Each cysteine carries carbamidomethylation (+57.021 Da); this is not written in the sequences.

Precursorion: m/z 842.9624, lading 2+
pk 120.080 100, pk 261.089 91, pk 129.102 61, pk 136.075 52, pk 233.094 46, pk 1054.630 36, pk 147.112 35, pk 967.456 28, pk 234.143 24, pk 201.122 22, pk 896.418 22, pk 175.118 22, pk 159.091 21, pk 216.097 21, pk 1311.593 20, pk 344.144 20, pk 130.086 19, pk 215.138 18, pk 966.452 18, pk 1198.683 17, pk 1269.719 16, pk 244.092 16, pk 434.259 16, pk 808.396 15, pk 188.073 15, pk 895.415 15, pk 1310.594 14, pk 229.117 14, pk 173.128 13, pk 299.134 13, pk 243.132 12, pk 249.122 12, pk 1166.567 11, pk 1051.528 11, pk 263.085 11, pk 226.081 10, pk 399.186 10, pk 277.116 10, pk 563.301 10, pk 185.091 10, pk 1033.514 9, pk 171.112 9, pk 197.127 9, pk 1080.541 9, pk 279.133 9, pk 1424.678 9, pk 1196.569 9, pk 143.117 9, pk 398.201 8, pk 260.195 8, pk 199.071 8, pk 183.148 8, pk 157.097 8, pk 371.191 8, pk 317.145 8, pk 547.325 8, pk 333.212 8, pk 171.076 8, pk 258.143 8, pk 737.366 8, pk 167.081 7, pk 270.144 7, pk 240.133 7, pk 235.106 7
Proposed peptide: QSTVAGSPPISITWLK
Estimated confidence: near certain
Calculated monoisotopic mass: 1683.9196 Da
Mass error: -5.5 ppm
Share of listed intensity explained: 25%
Bond coverage: 8 of 15
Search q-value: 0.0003
Source protein: Titin (Ttn, A2ASS6)
Residues: 5956-5971
Species: Mus musculus
Neutral mass: 1683.910 Da
Termini: one end was not made by the enzyme
Order taken from the database: Q1-S2, G6-S7, P8-I12, T13-W14
Identified fragments: {"y1": 147.112, "y2": 260.195, "y4": 547.325, "y9": 1054.630, "y11": 1198.683, "y12": 1269.719, "b2": 216.097, "b3": 317.145, "y1-H2O": 129.102, "y1-NH3": 130.086, "b2-NH3": 199.071, "b3-H2O": 299.134, "b4-H2O": 398.201, "b4-NH3": 399.186, "imm W": 159.091}

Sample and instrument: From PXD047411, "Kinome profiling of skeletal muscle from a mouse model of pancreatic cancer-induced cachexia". This sample is of Mus musculus origin. Recorded for this sample: strain: C57BL/6J; material: quadriceps muscle; extract: multiplexed kinase inhibitor bead enrichment. The proteins had been digested by trypsin. Fragmentation: HCD; instrument: Q Exactive HF.